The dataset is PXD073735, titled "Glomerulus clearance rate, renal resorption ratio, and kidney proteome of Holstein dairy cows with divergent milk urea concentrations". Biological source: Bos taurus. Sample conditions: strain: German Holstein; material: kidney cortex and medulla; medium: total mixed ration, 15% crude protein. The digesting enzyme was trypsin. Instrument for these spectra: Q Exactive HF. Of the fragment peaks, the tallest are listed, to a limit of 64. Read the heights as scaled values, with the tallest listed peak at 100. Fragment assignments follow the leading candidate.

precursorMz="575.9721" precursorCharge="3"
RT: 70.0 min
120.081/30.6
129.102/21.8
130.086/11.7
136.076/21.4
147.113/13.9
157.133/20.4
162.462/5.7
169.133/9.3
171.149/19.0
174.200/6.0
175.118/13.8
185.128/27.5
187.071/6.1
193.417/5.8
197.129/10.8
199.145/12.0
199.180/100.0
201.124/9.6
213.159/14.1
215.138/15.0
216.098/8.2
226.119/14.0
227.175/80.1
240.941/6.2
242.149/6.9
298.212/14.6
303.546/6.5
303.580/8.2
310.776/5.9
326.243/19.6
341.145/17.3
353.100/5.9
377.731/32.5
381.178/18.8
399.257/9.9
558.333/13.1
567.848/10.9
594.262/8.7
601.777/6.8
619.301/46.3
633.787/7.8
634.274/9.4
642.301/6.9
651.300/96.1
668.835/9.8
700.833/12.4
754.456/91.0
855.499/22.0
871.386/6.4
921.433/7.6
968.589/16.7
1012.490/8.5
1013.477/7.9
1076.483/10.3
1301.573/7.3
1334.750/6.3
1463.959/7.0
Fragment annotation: y1 at 147.113, y3 at 381.178, y9 at 1076.483, y11(2+) at 651.300, y12(2+) at 700.833, b2 at 227.175, b3 at 326.243, y1-H2O at 129.102, y1-NH3 at 130.086, y9-CH4SO at 1012.490, y10-NH3(2+) at 594.262, y11-CH4SO(2+) at 619.301, y11-H2O(2+) at 642.301, y12-CH4SO(2+) at 668.835, a2 at 199.180, internal-PQD at 341.145
Top candidate: LLVVPQDGSHWLSM[Oxidation]K (highly likely)
Mods: oxidation on M14
Precursor error: +1.4 ppm
Cleavages seen: 6 of 14
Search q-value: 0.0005
Neutral mass: 1724.894 Da
Order taken from the database: P5-Q6, D7-L12, S13-M14